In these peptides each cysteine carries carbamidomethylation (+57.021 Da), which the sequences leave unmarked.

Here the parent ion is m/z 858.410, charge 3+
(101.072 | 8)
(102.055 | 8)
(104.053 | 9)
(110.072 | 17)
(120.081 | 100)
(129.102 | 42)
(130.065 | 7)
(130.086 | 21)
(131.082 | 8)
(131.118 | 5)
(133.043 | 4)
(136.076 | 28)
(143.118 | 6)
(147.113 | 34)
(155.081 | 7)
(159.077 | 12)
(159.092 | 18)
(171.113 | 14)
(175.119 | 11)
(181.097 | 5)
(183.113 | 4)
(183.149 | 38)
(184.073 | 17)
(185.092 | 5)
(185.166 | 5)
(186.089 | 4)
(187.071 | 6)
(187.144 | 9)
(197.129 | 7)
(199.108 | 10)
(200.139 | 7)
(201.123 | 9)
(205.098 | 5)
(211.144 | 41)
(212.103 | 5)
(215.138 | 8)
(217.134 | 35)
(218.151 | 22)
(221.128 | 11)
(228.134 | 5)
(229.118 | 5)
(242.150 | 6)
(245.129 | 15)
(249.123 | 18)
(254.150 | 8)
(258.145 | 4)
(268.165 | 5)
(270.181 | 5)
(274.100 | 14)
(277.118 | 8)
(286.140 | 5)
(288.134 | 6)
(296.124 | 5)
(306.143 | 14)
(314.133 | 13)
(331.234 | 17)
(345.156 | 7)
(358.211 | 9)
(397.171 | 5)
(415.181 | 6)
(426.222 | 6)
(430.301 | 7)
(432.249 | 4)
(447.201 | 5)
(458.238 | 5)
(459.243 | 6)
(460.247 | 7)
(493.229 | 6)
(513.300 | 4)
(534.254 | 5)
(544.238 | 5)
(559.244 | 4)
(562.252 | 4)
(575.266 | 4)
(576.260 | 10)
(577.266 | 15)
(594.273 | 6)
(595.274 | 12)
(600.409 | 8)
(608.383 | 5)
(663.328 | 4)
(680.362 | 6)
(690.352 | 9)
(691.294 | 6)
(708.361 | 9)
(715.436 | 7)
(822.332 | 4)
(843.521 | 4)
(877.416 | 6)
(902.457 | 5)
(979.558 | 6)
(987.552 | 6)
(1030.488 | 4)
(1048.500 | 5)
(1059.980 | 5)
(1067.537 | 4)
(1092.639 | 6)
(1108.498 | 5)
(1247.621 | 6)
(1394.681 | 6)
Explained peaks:
| m/z | ion |
|---|---|
| 147.113 | y1 +K |
| 218.151 | y2 +A |
| 331.234 | y3 +L |
| 430.301 | y4 +V |
| 600.409 | y6 +GL |
| 715.436 | y7 +D |
| 843.521 | y8 +K |
| 1247.621 | y11 +DEC |
| 1394.681 | y12 +F |
| 1059.980 | y18++ |
| 1108.498 | y19++ +P |
| 211.144 | b2 +LP |
| 358.211 | b3 +F |
| 1048.500 | b9 |
| 129.102 | y1-H2O |
| 130.086 | y1-NH3 |
| 200.139 | y2-H2O |
| 201.123 | y2-NH3 |
| 1030.488 | b9-H2O |
| 183.149 | a2 |
| 270.181 | int GLV |
| 286.140 | int DGL |
| 296.124 | int PTD-H2O |
| 314.133 | int PTD |
| 415.181 | int PTDT |
| 562.252 | int PTDTF |
| 691.294 | int PTDTFE |
| 102.055 | imm(E) |
| 104.053 | imm(M) |
| 120.081 | imm(F) |
| 133.043 | imm(C(cam)) |
Peptide candidates:
- LPFPTDTFEMFDECKDGLVLAK, probability 99%
Mods: only the fixed ones | Calculated mass: 2572.2229 Da | Matched intensity: 45% | Source protein: Fimbrin (fim, Q7RVP7) | Residues: 163-184 | Taxon: Neurospora crassa | Observed mass: 2572.208 Da | Stretches of unproven order: L1-P2, T5-E9, D12-C14, G17-L18

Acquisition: Species of origin: Neurospora crassa. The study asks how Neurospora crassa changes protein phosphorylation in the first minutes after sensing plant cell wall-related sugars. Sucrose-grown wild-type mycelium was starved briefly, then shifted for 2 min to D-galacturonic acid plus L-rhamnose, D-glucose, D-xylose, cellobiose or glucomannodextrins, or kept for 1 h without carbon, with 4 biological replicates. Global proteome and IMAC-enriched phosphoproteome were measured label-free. Sample conditions: strain: FGSC 2489; genotype: wild type; medium: Vogel's salts, pre-grown on 2% sucrose; treatment: glucomannodextrins; dose: 2 mM; time: 2 minute. The sample was digested using trypsin. MS instrument: Q Exactive.